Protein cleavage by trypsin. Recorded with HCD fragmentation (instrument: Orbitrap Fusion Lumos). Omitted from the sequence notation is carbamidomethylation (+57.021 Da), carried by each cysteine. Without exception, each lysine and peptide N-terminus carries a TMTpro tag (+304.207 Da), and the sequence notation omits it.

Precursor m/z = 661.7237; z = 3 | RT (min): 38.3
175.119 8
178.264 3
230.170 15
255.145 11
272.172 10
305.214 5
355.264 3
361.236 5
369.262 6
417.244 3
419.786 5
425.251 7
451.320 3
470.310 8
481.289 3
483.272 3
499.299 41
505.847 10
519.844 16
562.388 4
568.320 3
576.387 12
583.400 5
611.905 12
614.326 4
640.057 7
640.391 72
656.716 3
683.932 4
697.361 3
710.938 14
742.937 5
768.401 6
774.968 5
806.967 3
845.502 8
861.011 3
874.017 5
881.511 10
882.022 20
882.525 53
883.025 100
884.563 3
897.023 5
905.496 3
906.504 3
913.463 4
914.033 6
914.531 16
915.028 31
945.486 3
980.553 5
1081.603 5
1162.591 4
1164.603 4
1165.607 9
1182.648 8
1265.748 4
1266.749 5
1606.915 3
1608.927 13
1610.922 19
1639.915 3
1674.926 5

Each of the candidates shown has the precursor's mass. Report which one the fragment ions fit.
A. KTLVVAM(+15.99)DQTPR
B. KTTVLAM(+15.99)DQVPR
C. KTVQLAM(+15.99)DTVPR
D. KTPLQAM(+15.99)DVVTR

Candidate B.

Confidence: secure
Fragment ions:
175.12  y1
255.15  y2-NH3
272.17  y2
305.21  intact tag
369.26  b1 2+
419.79  b2 2+
470.31  b3 2+
481.29  y4-H2O
499.30  y4
519.84  b4 2+
576.39  b5 2+
611.91  b6 2+
614.33  y5
640.39  parent-CH4SO 3+
697.36  y6-CH4SO
742.94  b8 2+
768.40  y7-CH4SO
806.97  b9 2+
945.49  y8
980.55  y9-CH4SO
1081.60  y10-CH4SO
1182.65  y11-CH4SO